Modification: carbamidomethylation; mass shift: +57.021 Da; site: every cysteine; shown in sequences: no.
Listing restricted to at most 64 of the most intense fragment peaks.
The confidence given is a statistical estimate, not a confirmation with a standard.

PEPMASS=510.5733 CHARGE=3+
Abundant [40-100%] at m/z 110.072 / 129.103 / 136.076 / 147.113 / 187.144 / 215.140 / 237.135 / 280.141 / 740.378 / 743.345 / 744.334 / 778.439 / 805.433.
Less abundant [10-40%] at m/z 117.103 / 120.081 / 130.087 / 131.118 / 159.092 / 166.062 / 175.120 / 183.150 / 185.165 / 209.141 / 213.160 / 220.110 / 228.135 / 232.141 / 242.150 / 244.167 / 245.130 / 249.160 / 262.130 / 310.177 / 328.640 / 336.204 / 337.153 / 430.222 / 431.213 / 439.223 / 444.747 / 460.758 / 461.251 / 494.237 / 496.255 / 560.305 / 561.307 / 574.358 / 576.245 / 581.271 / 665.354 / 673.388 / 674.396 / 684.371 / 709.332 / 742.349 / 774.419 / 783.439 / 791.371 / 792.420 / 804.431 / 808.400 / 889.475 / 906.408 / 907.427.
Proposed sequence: M(ox)KDNAPIYSFDGR
Conf.: 99%
PTMs: oxidation on M1
Chemical formula: C66H100N18O22S
Theoretical neutral mass: 1528.6980 Da
Precursor mass error: +0.0 ppm
Intensity explained: 19%
Source protein: Collagen alpha-1(XVIII) chain (col18a1a, A0A8M9QJR2)
Protein's organism: Danio rerio
Observed mass: 1528.698 Da
Marked peaks: 175.120 y1+; 232.141 y2+; 494.237 y4+; 581.271 y5+; 744.334 y6+; 576.245 b5+; 337.153 b6++; 328.640 b6-NH3++; 120.081 immonium F; 136.076 immonium Y

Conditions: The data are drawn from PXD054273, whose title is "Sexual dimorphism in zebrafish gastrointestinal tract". The specimen is from Danio rerio. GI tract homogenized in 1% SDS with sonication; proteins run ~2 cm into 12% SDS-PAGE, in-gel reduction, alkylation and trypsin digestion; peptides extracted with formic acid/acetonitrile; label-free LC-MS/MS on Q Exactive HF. Recorded for this sample: material: gastrointestinal tract. Enzyme: trypsin. Fragment spectra were generated by HCD and measured on Q Exactive HF.